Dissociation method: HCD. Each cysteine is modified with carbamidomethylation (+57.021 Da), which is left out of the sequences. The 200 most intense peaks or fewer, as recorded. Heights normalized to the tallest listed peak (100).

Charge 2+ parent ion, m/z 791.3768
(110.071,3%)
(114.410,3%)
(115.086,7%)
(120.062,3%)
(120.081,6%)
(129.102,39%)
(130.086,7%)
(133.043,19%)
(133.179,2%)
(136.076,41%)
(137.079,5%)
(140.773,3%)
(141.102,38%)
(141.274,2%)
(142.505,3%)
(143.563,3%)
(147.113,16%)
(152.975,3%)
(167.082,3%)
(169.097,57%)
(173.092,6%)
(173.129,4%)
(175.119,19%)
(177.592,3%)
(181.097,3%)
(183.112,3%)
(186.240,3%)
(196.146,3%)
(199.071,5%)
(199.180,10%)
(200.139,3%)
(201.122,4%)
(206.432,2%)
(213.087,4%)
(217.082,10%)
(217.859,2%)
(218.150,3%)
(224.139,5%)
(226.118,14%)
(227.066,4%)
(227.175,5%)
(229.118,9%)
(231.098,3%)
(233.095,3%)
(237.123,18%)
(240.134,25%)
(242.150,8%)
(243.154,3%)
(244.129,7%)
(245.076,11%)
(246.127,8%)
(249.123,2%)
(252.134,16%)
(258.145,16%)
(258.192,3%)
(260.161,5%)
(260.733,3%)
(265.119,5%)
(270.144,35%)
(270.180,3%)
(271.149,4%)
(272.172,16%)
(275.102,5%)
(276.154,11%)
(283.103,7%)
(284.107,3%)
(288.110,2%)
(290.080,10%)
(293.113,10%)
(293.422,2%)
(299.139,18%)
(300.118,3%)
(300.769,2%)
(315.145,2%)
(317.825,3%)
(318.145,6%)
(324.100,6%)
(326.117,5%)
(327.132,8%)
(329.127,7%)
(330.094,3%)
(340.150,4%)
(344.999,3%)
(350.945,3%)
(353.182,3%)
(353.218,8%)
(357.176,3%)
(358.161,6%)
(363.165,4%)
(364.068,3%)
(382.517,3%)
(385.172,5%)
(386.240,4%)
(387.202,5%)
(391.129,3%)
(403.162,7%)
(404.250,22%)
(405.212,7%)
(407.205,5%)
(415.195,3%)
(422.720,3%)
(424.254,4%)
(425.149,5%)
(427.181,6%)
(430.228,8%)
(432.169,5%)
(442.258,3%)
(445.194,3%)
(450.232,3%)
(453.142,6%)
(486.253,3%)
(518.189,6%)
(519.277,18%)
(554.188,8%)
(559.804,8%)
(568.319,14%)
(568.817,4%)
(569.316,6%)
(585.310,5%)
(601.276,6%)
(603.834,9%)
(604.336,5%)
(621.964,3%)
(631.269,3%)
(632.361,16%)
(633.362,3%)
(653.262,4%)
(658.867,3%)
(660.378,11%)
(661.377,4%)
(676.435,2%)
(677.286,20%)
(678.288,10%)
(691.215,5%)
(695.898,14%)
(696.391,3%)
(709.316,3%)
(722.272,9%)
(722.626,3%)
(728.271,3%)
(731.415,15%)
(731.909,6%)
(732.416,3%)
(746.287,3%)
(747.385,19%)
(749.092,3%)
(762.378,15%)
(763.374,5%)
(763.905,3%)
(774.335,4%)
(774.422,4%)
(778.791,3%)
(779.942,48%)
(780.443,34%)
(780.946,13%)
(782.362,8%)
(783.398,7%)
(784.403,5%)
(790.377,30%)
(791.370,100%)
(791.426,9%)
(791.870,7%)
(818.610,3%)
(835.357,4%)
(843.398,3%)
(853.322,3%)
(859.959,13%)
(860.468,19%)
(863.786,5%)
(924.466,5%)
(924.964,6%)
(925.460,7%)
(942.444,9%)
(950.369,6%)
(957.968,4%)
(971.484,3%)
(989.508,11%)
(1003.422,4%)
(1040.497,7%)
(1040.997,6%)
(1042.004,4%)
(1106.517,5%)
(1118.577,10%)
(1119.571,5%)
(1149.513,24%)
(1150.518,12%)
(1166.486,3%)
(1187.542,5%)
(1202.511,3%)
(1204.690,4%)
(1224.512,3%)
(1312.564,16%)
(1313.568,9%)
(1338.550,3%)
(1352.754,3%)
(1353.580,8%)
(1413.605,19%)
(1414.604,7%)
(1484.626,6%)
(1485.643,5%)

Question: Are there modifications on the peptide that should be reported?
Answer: Negative.

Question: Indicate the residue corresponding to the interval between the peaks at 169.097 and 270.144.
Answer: With a residue mass of 101.048, threonine (T) matches the gap of 101.047.

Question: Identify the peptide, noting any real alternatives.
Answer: PATYCEIDLDKEK, probability 0.99

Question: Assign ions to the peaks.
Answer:
m/z 129.102: y1-18
m/z 130.086: y1-17
m/z 133.043: immonium C(cam)
m/z 136.076: immonium Y
m/z 137.079: immonium Y isotope
m/z 141.102: a2
m/z 147.113: y1
m/z 169.097: b2
m/z 242.150: a3
m/z 243.154: a3 isotope
m/z 252.134: b3-18
m/z 258.145: y2-18
m/z 270.144: b3
m/z 271.149: b3 isotope
m/z 276.154: y2
m/z 340.150: internal EID-18
m/z 358.161: internal EID
m/z 386.240: y3-18
m/z 403.162: internal CEI
m/z 404.250: y3
m/z 415.195: b4-18
m/z 425.149: internal TYC
m/z 453.142: internal YCE
m/z 486.253: y8-18^2
m/z 518.189: internal CEID
m/z 519.277: y4
m/z 554.188: internal TYCE
m/z 632.361: y5
m/z 633.362: y5 isotope
m/z 709.316: b12-18^2
m/z 722.272: b6
m/z 747.385: y6
m/z 782.362: p-18^2
m/z 791.370: p^2
m/z 791.870: p^2 isotope
m/z 835.357: b7
m/z 860.468: y7
m/z 989.508: y8

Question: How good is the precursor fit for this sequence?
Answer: m/z calculated: 791.3769. Resulting error: -0.1 ppm.